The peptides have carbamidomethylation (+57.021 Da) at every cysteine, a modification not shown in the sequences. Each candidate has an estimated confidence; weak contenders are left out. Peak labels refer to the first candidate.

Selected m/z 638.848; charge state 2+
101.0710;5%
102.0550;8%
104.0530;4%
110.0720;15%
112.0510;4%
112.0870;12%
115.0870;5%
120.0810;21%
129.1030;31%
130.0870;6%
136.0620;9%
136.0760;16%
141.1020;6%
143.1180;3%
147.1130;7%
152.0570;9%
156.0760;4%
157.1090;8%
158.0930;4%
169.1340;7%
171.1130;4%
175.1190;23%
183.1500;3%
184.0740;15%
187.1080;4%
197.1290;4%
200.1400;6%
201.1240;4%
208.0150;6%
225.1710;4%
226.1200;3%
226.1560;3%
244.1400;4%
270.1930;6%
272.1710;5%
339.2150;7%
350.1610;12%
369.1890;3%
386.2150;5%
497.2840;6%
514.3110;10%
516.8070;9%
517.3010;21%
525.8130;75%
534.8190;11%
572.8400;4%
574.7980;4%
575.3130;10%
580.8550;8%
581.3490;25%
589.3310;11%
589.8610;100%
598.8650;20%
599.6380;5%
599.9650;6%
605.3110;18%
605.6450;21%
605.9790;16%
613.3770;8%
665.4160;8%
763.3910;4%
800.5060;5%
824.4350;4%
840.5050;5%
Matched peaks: [(112.0870, "immonium R-NH3"), (129.1030, "y1-H2O"), (130.0870, "y1-NH3"), (147.1130, "y1"), (270.1930, "b2"), (339.2150, "b3-H3PO4"), (497.2840, "y4-NH3"), (514.3110, "y4"), (516.8070, "b9-H3PO4 2+"), (589.8610, "precursor-H3PO4 2+"), (613.3770, "y5"), (665.4160, "b6-H3PO4"), (763.3910, "b6"), (840.5050, "y7")]
Proposed peptides:
1. RLS[+79.9663]NIVPNRK (confidence 99%)
Mods: phosphorylation on S3
Molecular formula: C51H94N19O17P
Calculated monoisotopic mass: 1275.6813 Da
Bonds covered: 5 of 9
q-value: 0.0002
Protein: ADF-H domain-containing protein (NCU00432, U9W3H7)
Residues: 1069-1078
Taxon: Neurospora crassa
Measured neutral mass: 1275.681 Da
Residues whose order the peaks leave open: R1-L2, N4-I5, P7-R9

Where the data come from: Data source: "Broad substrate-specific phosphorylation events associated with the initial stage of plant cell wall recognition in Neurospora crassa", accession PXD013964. The origin of the sample is Neurospora crassa. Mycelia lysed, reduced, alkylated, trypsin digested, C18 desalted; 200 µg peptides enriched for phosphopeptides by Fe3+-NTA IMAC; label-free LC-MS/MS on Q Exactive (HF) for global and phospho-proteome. Recorded for this sample: strain: FGSC 2489; genotype: wild type; medium: Vogel's salts, pre-grown on 2% sucrose; treatment: D-xylose; dose: 2 mM; time: 2 minute; extract: IMAC phosphopeptide enrichment. The proteins were cleaved with trypsin.